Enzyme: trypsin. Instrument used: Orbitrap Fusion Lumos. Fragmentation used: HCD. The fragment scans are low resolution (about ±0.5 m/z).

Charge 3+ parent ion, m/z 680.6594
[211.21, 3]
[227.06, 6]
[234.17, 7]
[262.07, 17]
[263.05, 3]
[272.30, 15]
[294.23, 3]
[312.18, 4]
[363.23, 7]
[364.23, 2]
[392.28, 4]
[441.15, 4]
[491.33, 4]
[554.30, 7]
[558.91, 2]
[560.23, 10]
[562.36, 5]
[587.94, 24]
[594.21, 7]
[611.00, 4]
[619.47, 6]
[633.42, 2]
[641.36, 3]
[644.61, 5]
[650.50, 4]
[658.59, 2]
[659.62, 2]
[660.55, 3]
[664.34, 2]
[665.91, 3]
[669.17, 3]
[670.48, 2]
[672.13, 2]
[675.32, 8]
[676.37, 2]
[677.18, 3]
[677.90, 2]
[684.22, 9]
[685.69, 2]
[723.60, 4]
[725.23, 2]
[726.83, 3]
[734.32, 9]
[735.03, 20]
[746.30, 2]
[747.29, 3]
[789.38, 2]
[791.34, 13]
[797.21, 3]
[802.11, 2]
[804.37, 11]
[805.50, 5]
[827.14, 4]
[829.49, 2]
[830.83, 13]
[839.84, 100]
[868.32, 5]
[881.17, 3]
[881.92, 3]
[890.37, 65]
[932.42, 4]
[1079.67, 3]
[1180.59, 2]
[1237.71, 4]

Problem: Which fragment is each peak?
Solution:
392.28 y3+ +GC[Carbamidomethyl]R
491.33 y4+ +V
562.36 y5+ +A
633.42 y6+ +A
804.37 y8+ +GN
1079.67 y10+ +FK
1180.59 y11+ +T
1237.71 y12+ +G
684.22 y13++ +E
734.32 y14++ +T
791.34 y15++ +L
839.84 y16++ +P
560.23 y16+++
890.37 y17++ +T
262.07 b2+ +TC[Carbamidomethyl]
363.23 b3+ +T
234.17 a2+
830.83 y16-H2O++ or y16-NH3++
364.23 b3+ isotope
805.50 y8+ isotope

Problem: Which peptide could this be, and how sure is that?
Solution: TC[Carbamidomethyl]TPLTEGTFKGNAAVGC[Carbamidomethyl]R
Confidence in the match: near certain

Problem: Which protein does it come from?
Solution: Protein sleepless (C15H9.9, Q18032), residues 47 to 65.

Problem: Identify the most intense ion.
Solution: m/z 839.84 represents y16++, namely the last 16 residues (PLTEGTFKGNAAVGCR), charge 2+.

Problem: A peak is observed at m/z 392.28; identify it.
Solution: m/z 392.28 is y3+: the last 3 residues (GCR), charge 1+.